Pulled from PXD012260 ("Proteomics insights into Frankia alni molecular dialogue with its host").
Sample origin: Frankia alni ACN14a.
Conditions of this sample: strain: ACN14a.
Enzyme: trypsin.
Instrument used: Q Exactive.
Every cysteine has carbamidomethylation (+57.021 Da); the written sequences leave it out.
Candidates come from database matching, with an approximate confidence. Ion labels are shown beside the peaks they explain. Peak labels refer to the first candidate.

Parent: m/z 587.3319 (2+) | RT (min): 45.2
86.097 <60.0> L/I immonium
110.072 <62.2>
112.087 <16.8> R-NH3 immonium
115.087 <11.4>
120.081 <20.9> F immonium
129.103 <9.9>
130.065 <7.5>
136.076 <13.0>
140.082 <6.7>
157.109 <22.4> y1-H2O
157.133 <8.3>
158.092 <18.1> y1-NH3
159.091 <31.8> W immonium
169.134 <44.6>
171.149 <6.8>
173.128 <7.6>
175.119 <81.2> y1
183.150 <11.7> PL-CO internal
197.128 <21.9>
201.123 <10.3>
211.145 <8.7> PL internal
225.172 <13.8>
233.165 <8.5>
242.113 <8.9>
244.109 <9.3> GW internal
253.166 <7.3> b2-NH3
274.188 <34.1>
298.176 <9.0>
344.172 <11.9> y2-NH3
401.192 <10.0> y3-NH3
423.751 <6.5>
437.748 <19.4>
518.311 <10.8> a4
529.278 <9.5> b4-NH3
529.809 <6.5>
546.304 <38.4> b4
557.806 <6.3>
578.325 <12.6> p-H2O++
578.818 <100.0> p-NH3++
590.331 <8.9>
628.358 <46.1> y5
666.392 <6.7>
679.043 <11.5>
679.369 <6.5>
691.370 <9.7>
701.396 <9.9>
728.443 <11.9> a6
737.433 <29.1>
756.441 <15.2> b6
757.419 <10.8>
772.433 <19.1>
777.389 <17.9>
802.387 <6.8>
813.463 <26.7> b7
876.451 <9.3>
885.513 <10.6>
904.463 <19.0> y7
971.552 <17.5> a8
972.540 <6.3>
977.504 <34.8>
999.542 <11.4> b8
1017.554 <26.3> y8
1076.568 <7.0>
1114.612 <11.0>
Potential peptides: {"RLFEPLGWR": 0.99}
Chemical formula: C56H84N16O12 | Species: Frankia alni | Order taken from the database: F3-E4, P5-L6